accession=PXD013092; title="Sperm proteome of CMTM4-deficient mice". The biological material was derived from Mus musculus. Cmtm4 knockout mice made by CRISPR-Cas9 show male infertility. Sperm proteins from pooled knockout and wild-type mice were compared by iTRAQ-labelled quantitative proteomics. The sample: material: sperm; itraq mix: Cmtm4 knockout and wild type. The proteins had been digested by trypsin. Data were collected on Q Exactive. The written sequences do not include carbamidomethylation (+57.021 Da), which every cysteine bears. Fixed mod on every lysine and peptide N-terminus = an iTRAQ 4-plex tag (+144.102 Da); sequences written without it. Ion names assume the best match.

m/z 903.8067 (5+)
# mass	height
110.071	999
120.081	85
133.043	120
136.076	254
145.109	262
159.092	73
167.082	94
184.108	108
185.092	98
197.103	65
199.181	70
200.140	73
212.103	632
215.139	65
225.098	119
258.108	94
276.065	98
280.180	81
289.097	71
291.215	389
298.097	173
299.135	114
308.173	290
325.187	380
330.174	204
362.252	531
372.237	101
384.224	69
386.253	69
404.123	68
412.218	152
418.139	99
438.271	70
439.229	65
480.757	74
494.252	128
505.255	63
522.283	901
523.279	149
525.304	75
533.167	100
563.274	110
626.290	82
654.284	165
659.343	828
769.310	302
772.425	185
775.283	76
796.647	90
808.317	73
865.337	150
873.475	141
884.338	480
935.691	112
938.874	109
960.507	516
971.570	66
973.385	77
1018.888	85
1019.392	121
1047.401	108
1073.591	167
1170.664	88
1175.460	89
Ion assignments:
- y1+ +K, 291.22
- y2+ +A, 362.25
- y3+ +C, 522.28
- y4+ +H, 659.34
- y4++, 330.17
- y5+ +I, 772.43
- y6+ +T, 873.48
- y7+ +S, 960.51
- y7++, 480.76
- y8+ +I, 1073.59
- b1+ +Y, 308.17
- b2+ +W, 494.25
- b3+ +C, 654.28
- b4+ +N(+0.98), 769.31
- b5+ +D, 884.34
- b6+ +Y, 1047.40
- b7+ +Q, 1175.46
- b11++, 808.32
- b12++ +N, 865.34
- b13++ +F, 938.87
- b14++ +C, 1018.89
- b17+++ +HVD, 796.65
- b20+++ +CQE, 935.69
- b21+++ +L, 973.39
- y3-NH3+, 505.26
- a1+, 280.18
- a3+, 626.29
- int SP-H2O, 167.08
- int PN-CO, 184.11
- int SP, 185.09
- int SH-CO, 197.10
- int PN, 212.10
- int TI, 215.14
- int SH, 225.10
- int QE, 258.11
- int CN(+0.98), 276.07
- int CQ, 289.10
- int CH, 298.10
- int SPN, 299.14
- int PNL, 325.19
- int DCQ, 404.12
- int LSPN, 412.22
- int CQE, 418.14
- int PNLI, 438.27
- int STIH, 439.23
- int PNLIS, 525.30
- int DCQE, 533.17
- imm H, 110.07
- imm F, 120.08
- imm C(cam), 133.04
- imm Y, 136.08
- imm W, 159.09
- intact tag, 145.11
- b14++ M+1, 1019.39
Suggested sequence: YWCN(+0.98)DYQSHSENFCHVDCQELLSPNLISTIHCAK [near certain]
Elemental formula: C189[13C]6H288N52[15N]2O62S4; Calculated monoisotopic mass: 4514.0068 Da; Mass error: -2.1 ppm; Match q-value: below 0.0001; Protein match: Lysozyme-like protein 6 (Lyzl6, Q9DA11); Residues: 81-114; Organism: Mus musculus